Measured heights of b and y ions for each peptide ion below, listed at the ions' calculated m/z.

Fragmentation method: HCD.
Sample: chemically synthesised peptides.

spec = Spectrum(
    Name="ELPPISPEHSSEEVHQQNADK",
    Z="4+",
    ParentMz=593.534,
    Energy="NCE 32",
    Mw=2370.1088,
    peaks=[(147.113, 47, "y1"), (243.134, 25, "b2"), (262.140, 21, "y2"), (333.177, 7, "y3"), (420.702, 25, "y7 2+"), (447.220, 12, "y4"), (470.236, 24, "y8 2+"), (503.562, 12, "y13 3+"), (575.278, 25, "y5"), (578.927, 29, "y15 3+"), (599.620, 10, "b16 3+"), (607.938, 49, "y16 3+"), (642.794, 12, "y11 2+"), (645.633, 16, "y17 3+"), (677.984, 97, "y18 3+"), (686.310, 68, "y12 2+"), (703.337, 26, "y6"), (710.335, 100, "y19 3+"), (754.840, 18, "y13 2+"), (840.396, 26, "y7"), (867.888, 40, "y15 2+"), (911.404, 56, "y16 2+"), (967.946, 13, "y17 2+"), (1284.582, 6, "y11"), (1371.614, 6, "y12")]
)

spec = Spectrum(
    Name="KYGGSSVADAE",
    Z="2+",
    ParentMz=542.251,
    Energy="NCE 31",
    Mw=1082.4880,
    peaks=[(148.060, 100, "y1"), (219.098, 63, "y2"), (292.166, 4, "b2"), (334.124, 7, "y3"), (375.693, 4, "b8 2+"), (405.162, 5, "y4"), (433.206, 8, "b9 2+"), (493.241, 5, "b5"), (580.273, 16, "b6"), (679.341, 50, "b7"), (750.378, 34, "b8"), (865.405, 92, "b9"), (936.442, 35, "b10")]
)

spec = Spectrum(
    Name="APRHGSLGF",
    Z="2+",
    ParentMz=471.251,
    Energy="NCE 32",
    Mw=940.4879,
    peaks=[(166.086, 77, "y1"), (169.097, 3, "b2"), (223.108, 73, "y2"), (231.632, 2, "b4 2+"), (260.143, 14, "b5 2+"), (303.659, 100, "b6 2+"), (325.198, 16, "b3"), (336.192, 7, "y3"), (360.201, 31, "b7 2+"), (388.712, 69, "b8 2+"), (435.733, 26, "y8 2+"), (462.257, 25, "b4"), (519.279, 18, "b5"), (606.311, 90, "b6"), (617.304, 7, "y6"), (719.395, 48, "b7"), (773.405, 15, "y7"), (776.416, 52, "b8"), (870.458, 10, "y8")]
)

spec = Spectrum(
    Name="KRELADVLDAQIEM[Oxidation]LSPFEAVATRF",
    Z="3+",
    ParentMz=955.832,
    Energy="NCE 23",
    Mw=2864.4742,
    peaks=[(322.187, 5, "y2"), (423.235, 10, "y3"), (494.272, 24, "y4"), (519.274, 19, "y9 2+"), (520.790, 10, "b9 2+"), (593.341, 5, "y5"), (620.338, 29, "b11 2+"), (664.378, 10, "y6"), (676.880, 43, "b12 2+"), (713.394, 5, "b6"), (741.402, 38, "b13 2+"), (757.371, 5, "y13 2+"), (793.420, 5, "y7"), (813.913, 5, "y14 2+"), (814.919, 33, "b14 2+"), (871.461, 76, "b15 2+"), (913.461, 10, "y16 2+"), (914.977, 100, "b16 2+"), (1037.038, 5, "b18 2+"), (1037.542, 86, "y9"), (1040.573, 10, "b9"), (1101.559, 5, "b19 2+"), (1124.573, 52, "y10"), (1137.078, 5, "b20 2+"), (1186.612, 14, "b21 2+"), (1237.658, 14, "y11"), (1384.693, 10, "y12")]
)

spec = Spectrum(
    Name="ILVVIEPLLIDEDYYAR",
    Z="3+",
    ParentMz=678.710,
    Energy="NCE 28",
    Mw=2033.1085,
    peaks=[(175.119, 14, "y1"), (227.175, 49, "b2"), (246.156, 7, "y2"), (326.244, 18, "b3"), (409.219, 14, "y3"), (425.312, 15, "b4"), (522.735, 5, "y8 2+"), (538.396, 8, "b5"), (572.283, 54, "y4"), (667.439, 33, "b6"), (684.346, 18, "y11 2+"), (687.310, 26, "y5"), (764.492, 20, "b7"), (816.352, 32, "y6"), (877.576, 29, "b8"), (904.477, 2, "y15 2+"), (931.379, 100, "y7"), (990.660, 12, "b9"), (1044.463, 49, "y8"), (1157.547, 16, "y9"), (1367.684, 11, "y11"), (1496.727, 2, "y12")]
)

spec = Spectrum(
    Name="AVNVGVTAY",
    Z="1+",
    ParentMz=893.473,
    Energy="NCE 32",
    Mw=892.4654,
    peaks=[(171.113, 20, "b2"), (182.081, 7, "y1"), (253.118, 6, "y2"), (285.156, 100, "b3"), (354.166, 8, "y3"), (384.224, 18, "b4"), (441.246, 48, "b5"), (540.314, 13, "b6"), (641.362, 6, "b7"), (712.399, 2, "b8")]
)

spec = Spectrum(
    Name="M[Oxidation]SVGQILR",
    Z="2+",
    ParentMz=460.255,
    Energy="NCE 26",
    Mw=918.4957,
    peaks=[(175.119, 10, "y1"), (235.075, 30, "b2"), (288.203, 10, "y2"), (334.143, 20, "b3"), (401.287, 14, "y3"), (529.346, 14, "y4"), (586.367, 100, "y5"), (685.436, 46, "y6"), (772.468, 22, "y7")]
)

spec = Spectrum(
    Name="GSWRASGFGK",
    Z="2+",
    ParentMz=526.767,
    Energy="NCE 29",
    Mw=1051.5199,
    peaks=[(145.061, 9, "b2"), (147.113, 57, "y1"), (204.134, 85, "y2"), (351.203, 15, "y3"), (408.224, 15, "y4"), (454.741, 23, "y8 2+"), (487.241, 11, "b4"), (495.256, 10, "y5"), (498.257, 14, "y9 2+"), (558.278, 11, "b5"), (566.293, 14, "y6"), (645.310, 16, "b6"), (702.332, 40, "b7"), (722.394, 10, "y7"), (849.400, 100, "b8"), (906.422, 97, "b9"), (908.474, 8, "y8")]
)

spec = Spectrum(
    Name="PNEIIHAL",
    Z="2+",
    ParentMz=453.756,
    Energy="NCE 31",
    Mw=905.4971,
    peaks=[(132.102, 45, "y1"), (203.139, 20, "y2"), (212.103, 45, "b2"), (340.198, 100, "y3"), (341.146, 61, "b3"), (352.690, 69, "b6 2+"), (453.282, 29, "y4"), (567.314, 34, "b5"), (695.409, 22, "y6"), (775.410, 12, "b7"), (809.452, 51, "y7")]
)

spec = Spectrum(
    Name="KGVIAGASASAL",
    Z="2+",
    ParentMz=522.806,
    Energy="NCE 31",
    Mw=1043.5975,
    peaks=[(132.102, 100, "y1"), (203.139, 79, "y2"), (285.192, 7, "b3"), (290.171, 11, "y3"), (299.190, 2, "b7 2+"), (342.706, 11, "b8 2+"), (361.208, 2, "y4"), (378.224, 7, "b9 2+"), (398.276, 22, "b4"), (421.740, 18, "b10 2+"), (457.259, 3, "b11 2+"), (469.313, 16, "b5"), (526.335, 8, "b6"), (576.299, 1, "y7"), (597.372, 49, "b7"), (647.336, 4, "y8"), (684.404, 35, "b8"), (755.441, 55, "b9"), (842.473, 88, "b10"), (913.510, 81, "b11")]
)

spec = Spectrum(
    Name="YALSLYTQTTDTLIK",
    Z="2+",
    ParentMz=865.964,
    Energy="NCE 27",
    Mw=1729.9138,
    peaks=[(147.113, 8, "y1"), (235.108, 56, "b2"), (260.197, 7, "y2"), (348.192, 18, "b3"), (373.281, 5, "y3"), (435.224, 27, "b4"), (474.329, 11, "y4"), (548.308, 12, "b5"), (589.356, 5, "y5"), (592.314, 3, "y10 2+"), (648.856, 2, "y11 2+"), (690.403, 11, "y6"), (692.372, 1, "y12 2+"), (711.371, 5, "b6"), (748.914, 7, "y13 2+"), (791.451, 23, "y7"), (812.419, 2, "b7"), (919.509, 21, "y8"), (940.477, 1, "b8"), (1020.557, 74, "y9"), (1183.620, 100, "y10"), (1296.705, 29, "y11"), (1383.737, 45, "y12"), (1496.821, 9, "y13"), (1567.858, 1, "y14")]
)

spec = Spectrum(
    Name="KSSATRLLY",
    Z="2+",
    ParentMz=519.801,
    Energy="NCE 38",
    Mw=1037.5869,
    peaks=[(182.081, 6, "y1"), (216.134, 5, "b2"), (295.165, 2, "y2"), (316.180, 3, "b6 2+"), (372.722, 2, "b7 2+"), (429.264, 2, "b8 2+"), (564.350, 3, "y4"), (631.352, 2, "b6"), (665.398, 8, "y5"), (736.435, 12, "y6"), (823.467, 47, "y7"), (910.499, 100, "y8")]
)